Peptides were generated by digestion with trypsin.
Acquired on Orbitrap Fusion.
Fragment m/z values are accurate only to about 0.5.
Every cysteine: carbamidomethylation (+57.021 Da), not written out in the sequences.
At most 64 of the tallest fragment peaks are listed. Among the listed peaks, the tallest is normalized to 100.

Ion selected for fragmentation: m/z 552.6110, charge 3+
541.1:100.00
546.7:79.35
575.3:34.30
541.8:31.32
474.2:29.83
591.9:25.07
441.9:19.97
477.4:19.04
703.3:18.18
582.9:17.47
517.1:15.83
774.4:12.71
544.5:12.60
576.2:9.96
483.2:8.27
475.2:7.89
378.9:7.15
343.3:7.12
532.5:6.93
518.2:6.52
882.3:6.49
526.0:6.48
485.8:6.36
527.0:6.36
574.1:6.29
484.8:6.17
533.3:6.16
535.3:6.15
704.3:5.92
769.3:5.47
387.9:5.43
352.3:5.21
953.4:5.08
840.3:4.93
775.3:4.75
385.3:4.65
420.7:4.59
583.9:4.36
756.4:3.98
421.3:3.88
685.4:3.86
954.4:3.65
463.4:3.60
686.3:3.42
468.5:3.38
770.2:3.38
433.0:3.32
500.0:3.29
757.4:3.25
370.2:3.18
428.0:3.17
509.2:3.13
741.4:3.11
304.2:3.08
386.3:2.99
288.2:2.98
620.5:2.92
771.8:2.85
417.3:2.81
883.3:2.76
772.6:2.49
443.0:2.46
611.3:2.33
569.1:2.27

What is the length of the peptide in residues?
Its length is 15 residues.

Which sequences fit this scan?
- IPAHGDYQAQTGLER (prob. 0.99)

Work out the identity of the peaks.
[(304.2, "y2"), (417.3, "y3"), (441.9, "b8++"), (474.2, "y4"), (475.2, "y4 13C"), (477.4, "b9++"), (541.1, "b10++"), (546.7, "precursor-H2O+++"), (575.3, "y5"), (576.2, "y5 13C"), (582.9, "b11-H2O++"), (591.9, "b11++"), (703.3, "y6"), (704.3, "y6 13C"), (741.4, "b14++"), (771.8, "y14++"), (774.4, "y7"), (775.3, "y7 13C"), (882.3, "b8"), (883.3, "b8 13C"), (953.4, "b9"), (954.4, "b9 13C")]

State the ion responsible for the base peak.
The identity of the m/z 541.1 peak is b10++: the first 10 residues (IPAHGDYQAQ), charge 2+.

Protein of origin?
Nickel ABC transporter substrate-binding protein (nikA, A0ABT5ULU8), residues 442 to 456; it is shared, with other genes numbering 1.

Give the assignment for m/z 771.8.
The peak at m/z 771.8 is y14++: the last 14 residues (PAHGDYQAQTGLER), charge 2+.